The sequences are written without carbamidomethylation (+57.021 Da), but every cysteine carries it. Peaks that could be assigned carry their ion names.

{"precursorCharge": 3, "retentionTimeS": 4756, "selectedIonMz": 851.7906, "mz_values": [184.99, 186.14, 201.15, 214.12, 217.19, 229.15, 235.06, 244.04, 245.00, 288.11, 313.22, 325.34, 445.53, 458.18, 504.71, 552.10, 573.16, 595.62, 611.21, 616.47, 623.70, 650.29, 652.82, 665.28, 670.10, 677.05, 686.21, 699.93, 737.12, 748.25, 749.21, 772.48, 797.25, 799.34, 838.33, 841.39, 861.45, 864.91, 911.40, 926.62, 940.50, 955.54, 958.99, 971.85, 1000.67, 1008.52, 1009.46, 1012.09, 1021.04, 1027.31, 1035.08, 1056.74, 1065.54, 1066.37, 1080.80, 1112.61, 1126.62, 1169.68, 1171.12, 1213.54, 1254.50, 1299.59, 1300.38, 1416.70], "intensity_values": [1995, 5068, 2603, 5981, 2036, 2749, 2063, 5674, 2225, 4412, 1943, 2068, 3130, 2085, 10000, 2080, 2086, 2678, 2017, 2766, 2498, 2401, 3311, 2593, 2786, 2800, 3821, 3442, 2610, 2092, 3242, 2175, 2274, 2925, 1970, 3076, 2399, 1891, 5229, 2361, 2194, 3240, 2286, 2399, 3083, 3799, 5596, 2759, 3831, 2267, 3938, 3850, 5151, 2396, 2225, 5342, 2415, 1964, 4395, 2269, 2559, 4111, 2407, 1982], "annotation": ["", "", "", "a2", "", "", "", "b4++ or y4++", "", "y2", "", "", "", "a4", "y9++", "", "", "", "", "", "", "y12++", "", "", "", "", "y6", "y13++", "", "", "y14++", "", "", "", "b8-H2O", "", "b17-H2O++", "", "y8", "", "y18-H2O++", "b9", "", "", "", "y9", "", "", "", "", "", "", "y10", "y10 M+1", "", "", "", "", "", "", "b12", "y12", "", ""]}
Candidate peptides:
1. IKDEIGAEVTVVSM(+15.99)GPPQAEVVLR 0.90
Theoretical neutral mass: 2552.3520 Da | Precursor error: -0.8 ppm | Explained intensity: 37% | Bonds covered: 9 of 23 | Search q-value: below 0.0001 | Species: Filifactor alocis

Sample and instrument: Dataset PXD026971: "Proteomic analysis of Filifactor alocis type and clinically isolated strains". Sample from Filifactor alocis. Experimental condition: material: cells; medium: fastidious anaerobe agar; time: 3 days; extract: tryptic digest (PreOmics iST). Enzyme: trypsin. Instrument = Orbitrap Fusion; fragmentation = HCD. Low-resolution MS/MS; allow 0.5 m/z on fragment masses.